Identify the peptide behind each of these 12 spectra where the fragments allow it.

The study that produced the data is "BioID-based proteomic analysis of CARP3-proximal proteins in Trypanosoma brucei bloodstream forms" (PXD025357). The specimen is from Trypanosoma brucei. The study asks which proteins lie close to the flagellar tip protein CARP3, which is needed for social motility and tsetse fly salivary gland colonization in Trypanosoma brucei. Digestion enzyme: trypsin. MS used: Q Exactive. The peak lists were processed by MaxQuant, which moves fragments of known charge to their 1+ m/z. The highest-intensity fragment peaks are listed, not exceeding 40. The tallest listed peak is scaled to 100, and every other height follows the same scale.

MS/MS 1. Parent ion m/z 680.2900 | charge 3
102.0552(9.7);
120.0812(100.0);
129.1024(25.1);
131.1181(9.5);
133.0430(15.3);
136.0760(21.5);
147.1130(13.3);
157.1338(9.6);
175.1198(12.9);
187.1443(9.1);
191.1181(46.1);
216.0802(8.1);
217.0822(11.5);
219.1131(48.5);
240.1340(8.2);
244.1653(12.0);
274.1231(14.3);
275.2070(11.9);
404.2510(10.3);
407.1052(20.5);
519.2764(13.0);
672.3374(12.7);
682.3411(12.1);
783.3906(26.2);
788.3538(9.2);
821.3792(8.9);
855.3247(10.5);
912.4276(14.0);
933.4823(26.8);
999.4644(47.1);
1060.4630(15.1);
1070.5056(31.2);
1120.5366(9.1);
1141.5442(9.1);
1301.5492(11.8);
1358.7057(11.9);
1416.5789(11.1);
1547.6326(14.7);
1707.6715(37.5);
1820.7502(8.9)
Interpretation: FAIC(cam)MDC(cam)AASETYDEKK
Probability: 99%
Lower-ranked matches: none found
Assignments:
Imm-F	120.0812
b2	219.1131
y8	999.4644
a2	191.1181
y14	1707.6715
y9	1070.5056
y6	783.3906
y1-18	129.1024
Imm-Y	136.0760
internal C(cam)MD	407.1052
Imm-C(cam)	133.0430
y13	1547.6326
internal IC(cam)	274.1231
y7	912.4276
y1	147.1130
y4	519.2764
y5	682.3411
y2	275.2070
y11	1301.5492
internal SE	217.0822
y12	1416.5789
y3	404.2510
Imm-E	102.0552
y10	1141.5442
y15	1820.7502

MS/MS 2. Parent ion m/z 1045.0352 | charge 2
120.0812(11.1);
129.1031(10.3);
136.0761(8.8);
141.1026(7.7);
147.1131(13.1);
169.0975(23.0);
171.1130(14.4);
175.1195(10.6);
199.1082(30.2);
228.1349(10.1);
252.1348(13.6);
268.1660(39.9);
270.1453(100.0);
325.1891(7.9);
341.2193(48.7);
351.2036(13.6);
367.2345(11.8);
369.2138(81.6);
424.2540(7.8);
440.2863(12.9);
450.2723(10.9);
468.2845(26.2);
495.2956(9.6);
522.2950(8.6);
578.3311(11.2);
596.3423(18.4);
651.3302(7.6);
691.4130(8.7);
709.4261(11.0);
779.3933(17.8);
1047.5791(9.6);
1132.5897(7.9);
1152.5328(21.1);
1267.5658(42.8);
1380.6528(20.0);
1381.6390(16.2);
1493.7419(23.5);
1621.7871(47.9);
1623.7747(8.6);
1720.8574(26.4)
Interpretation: TPAVVGALIDC(cam)NVQEDFIK
Probability: 99%
Lower-ranked matches: none found
Assignments:
b3	270.1453
b4	369.2138
a4	341.2193
y14	1621.7871
y10	1267.5658
internal PAV	268.1660
b2	199.1082
y15	1720.8574
b5	468.2845
y12	1493.7419
internal PA	169.0975
y9	1152.5328
y11	1380.6528
b7	596.3423
y6	779.3933
a2	171.1130
b4-18	351.2036
b3-18	252.1348
y1	147.1131
a5	440.2863
internal PAVV	367.2345
b7-18	578.3311
Imm-F	120.0812
b8	709.4261
b5-18	450.2723
y1-18	129.1031
internal VQ	228.1349
internal PAVVGA	495.2956
b8-18	691.4130
y4	522.2950
internal PAVVG	424.2540
internal PA-28	141.1026
y5	651.3302

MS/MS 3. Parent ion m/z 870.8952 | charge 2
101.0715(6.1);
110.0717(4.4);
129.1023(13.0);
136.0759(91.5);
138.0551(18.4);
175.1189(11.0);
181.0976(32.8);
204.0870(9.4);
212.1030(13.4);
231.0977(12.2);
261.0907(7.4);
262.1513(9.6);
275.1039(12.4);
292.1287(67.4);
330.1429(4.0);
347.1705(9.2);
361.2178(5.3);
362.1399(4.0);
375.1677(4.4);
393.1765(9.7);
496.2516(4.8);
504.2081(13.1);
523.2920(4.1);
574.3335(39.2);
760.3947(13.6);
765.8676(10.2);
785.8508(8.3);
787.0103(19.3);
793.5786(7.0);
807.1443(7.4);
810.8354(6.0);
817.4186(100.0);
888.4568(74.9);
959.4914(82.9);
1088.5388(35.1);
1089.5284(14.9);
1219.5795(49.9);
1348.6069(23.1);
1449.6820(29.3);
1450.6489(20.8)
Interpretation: YQTEMEAAGADNVVSR
Probability: 99%
Lower-ranked matches: none found
Assignments:
y8	817.4186
Imm-Y	136.0759
y10	959.4914
y9	888.4568
b2	292.1287
y12	1219.5795
y5	574.3335
y11	1088.5388
y14	1449.6820
y13	1348.6069
y7	760.3947
b4-18	504.2081
b2-17	275.1039
internal TE	231.0977
y1	175.1189
b3	393.1765
y2	262.1513
internal EM	261.0907
Imm-Q	101.0715
y3	361.2178
b3-18	375.1677
internal TEM	362.1399

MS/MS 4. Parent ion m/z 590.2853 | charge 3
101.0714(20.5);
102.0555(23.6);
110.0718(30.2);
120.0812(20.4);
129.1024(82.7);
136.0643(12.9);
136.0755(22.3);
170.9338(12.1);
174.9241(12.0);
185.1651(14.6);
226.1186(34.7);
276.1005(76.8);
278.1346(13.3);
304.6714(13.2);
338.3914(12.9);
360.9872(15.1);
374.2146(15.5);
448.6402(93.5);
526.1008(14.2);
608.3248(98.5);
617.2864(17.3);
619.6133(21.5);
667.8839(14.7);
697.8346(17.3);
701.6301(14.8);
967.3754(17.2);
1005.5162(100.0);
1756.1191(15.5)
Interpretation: GAM(ox)VSGSSAPQTAPAHQR
Probability: 60%
Lower-ranked matches: other (confidence 40%)
Assignments:
y9	1005.5162
y5	608.3248
b3	276.1005
internal PQ	226.1186
Imm-H	110.0718
a2	101.0714
y14^2	697.8346
y5^2	304.6714

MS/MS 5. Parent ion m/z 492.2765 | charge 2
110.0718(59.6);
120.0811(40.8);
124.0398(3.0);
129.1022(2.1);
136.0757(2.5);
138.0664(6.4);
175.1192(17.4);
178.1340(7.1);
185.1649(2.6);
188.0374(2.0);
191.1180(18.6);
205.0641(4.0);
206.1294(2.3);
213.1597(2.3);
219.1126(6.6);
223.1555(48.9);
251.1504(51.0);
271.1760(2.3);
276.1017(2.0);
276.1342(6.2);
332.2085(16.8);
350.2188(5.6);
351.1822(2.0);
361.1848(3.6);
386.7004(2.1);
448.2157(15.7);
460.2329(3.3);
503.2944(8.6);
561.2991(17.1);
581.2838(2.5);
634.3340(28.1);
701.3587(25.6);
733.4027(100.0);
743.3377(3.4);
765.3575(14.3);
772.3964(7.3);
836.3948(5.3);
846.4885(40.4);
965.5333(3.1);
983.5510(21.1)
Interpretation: HLVMGSAIR
Probability: 99%
Lower-ranked matches: none found
Assignments:
y7	733.4027
Imm-H	110.0718
b2	251.1504
a2	223.1555
y8	846.4885
y6	634.3340
parent	983.5510
y1	175.1192
b3-18	332.2085
y5	503.2944
b3	350.2188
internal LV-28	185.1649
y2-17	271.1760
internal LV	213.1597
internal MGS	276.1017

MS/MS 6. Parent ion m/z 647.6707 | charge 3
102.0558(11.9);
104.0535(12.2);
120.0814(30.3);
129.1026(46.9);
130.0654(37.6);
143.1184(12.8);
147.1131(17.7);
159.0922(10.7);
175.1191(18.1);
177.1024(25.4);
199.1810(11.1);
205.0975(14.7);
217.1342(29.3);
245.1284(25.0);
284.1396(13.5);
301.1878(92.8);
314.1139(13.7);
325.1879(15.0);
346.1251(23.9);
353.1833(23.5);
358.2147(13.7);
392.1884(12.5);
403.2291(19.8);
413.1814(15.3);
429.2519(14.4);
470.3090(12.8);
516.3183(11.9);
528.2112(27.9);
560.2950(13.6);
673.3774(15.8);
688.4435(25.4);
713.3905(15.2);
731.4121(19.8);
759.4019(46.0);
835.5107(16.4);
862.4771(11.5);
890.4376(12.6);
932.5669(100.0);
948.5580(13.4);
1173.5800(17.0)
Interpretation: GFASQGM(ox)GGSIPFIAMLLK
Probability: 90%
Lower-ranked matches: none found
Assignments:
y8	932.5669
y1-18	129.1026
Imm-F	120.0814
y6	688.4435
a2	177.1024
y1	147.1131
y7	835.5107
internal PFIAML	673.3774
b2	205.0975
internal PFIA	429.2519
internal IPF	358.2147
internal PFIAM	560.2950
Imm-M	104.0535

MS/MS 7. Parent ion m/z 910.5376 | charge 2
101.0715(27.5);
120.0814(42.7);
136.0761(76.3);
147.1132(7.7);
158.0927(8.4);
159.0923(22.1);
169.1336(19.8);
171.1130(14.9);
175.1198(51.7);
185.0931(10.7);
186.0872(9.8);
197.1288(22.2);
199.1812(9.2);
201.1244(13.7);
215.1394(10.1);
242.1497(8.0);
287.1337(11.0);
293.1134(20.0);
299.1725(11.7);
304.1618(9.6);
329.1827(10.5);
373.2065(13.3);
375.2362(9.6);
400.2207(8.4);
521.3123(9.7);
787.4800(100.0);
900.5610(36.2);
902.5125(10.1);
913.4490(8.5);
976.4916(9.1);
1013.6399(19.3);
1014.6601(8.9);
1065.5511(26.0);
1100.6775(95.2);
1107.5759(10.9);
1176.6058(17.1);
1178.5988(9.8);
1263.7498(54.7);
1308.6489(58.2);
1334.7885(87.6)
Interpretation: TTLGLAYSILPAFLLAR
Probability: 99%
Lower-ranked matches: none found
Assignments:
y7	787.4800
y10	1100.6775
y12	1334.7885
Imm-Y	136.0761
y11	1263.7498
y1	175.1198
Imm-F	120.0814
y8	900.5610
internal TL-18	197.1288
y9	1013.6399
internal LG	171.1130
internal SI	201.1244
b4	373.2065
b2-18	185.0931
internal TL	215.1394
b9-18	902.5125
y1-17	158.0927
internal GLA	242.1497

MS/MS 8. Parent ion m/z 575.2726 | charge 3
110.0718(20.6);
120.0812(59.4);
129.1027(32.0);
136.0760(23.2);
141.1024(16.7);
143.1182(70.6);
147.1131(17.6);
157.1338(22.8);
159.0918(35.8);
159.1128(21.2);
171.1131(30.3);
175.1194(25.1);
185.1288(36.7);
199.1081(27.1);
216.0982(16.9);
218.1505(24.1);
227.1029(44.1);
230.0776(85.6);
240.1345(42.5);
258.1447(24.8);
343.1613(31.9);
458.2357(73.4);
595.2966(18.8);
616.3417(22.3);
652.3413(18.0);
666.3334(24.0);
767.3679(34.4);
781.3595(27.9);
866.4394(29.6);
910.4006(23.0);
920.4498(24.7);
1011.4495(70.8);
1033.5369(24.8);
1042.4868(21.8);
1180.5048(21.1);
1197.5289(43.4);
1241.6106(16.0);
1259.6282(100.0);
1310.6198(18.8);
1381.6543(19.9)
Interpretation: DNLALWTEDAHPEGR
Probability: 99%
Lower-ranked matches: none found
Assignments:
b2	230.0776
y4	458.2357
y9	1011.4495
internal PE	227.1029
y10	1197.5289
internal LA	185.1288
Imm-W	159.0918
b3	343.1613
y7	781.3595
internal PE-28	199.1081
y1	175.1194
y6	666.3334
y8	910.4006
internal LA-28	157.1338
y10-17	1180.5048
Imm-H	110.0718
y12	1381.6543
y5	595.2966
y11	1310.6198

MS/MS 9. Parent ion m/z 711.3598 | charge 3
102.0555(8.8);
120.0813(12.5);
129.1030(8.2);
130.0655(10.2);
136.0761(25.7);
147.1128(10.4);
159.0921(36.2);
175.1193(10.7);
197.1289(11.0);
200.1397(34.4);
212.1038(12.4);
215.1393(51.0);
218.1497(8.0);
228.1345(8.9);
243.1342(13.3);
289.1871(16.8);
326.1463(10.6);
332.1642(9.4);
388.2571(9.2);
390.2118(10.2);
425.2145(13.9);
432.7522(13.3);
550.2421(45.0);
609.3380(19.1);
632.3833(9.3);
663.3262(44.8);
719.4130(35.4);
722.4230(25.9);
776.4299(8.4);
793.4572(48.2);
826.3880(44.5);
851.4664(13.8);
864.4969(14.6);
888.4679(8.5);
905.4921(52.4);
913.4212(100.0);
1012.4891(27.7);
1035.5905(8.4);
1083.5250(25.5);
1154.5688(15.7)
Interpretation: NLPNSSLSGDEIWSMLVAAK
Probability: 90%
Lower-ranked matches: none found
Assignments:
y8	905.4921
Imm-W	159.0921
y7	719.4130
a2	200.1397
y3	289.1871
y1	147.1128
internal SML	332.1642
y6	632.3833
y4	388.2571
b2	228.1345
Imm-E	102.0555
y8-17	888.4679
y1-18	129.1030
y2	218.1497

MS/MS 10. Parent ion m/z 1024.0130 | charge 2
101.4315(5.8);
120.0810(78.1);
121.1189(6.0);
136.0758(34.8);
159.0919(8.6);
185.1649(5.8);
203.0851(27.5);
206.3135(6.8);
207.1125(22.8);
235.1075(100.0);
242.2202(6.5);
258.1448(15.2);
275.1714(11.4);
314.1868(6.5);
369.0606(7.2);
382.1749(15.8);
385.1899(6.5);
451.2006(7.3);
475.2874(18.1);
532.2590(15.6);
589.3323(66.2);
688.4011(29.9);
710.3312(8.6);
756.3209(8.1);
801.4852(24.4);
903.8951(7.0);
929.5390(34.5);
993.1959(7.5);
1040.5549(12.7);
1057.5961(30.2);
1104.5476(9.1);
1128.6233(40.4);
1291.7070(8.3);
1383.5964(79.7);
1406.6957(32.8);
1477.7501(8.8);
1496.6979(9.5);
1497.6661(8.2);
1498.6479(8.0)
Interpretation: YAFSTADYAQQLVNSLQK
Probability: 99%
Lower-ranked matches: none found
Assignments:
b2	235.1075
Imm-F	120.0810
y5	589.3323
y10	1128.6233
Imm-Y	136.0758
y8	929.5390
y9	1057.5961
y6	688.4011
y7	801.4852
a2	207.1125
y4	475.2874
b3	382.1749
y2-17	258.1448
y9-17	1040.5549
y2	275.1714
y13	1477.7501
y11	1291.7070
b7	756.3209
b4-18	451.2006

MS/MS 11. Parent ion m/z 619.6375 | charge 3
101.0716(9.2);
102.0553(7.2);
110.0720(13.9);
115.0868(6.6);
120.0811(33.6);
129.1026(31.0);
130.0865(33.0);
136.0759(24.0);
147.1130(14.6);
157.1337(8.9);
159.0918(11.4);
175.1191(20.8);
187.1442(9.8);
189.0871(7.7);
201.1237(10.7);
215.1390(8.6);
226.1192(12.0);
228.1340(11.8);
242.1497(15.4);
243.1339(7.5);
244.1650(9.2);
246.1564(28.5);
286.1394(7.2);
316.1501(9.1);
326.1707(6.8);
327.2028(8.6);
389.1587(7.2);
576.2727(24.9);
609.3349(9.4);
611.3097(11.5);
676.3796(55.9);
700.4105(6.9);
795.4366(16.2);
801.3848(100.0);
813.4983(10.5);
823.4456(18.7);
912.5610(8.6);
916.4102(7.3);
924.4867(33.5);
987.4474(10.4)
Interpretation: GDLETILQADPQNTDAR
Probability: 90%
Lower-ranked matches: none found
Assignments:
y7	801.3848
y2	246.1564
y5	576.2727
y1	175.1191
y9	987.4474
Imm-Q	101.0716
y8	916.4102
b3	286.1394
Imm-E	102.0553

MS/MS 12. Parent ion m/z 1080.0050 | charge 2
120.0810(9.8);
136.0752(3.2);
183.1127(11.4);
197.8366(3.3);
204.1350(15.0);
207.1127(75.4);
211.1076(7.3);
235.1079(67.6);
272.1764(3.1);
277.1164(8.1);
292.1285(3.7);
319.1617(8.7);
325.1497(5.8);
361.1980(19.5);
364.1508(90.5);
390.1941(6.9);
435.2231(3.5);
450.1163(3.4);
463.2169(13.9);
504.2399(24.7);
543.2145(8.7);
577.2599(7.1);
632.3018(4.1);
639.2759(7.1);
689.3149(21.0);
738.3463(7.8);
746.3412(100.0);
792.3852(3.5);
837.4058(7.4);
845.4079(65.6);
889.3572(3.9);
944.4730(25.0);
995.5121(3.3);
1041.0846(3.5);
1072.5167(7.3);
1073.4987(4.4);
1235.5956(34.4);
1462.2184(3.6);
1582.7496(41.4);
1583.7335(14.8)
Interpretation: SFEVNPSYYQVVGGQNADGK
Probability: 99%
Lower-ranked matches: none found
Assignments:
y8	746.3412
b3	364.1508
a2	207.1127
b2	235.1079
y9	845.4079
y15	1582.7496
y12	1235.5956
y10	944.4730
y5	504.2399
y7	689.3149
y2	204.1350
b4	463.2169
Imm-F	120.0810
y3	319.1617
internal FE	277.1164
internal PSYYQV	738.3463
y11	1072.5167
internal PSYYQ	639.2759
b5	577.2599
y4	390.1941
y6	632.3018
internal YQ	292.1285
a4	435.2231
Imm-Y	136.0752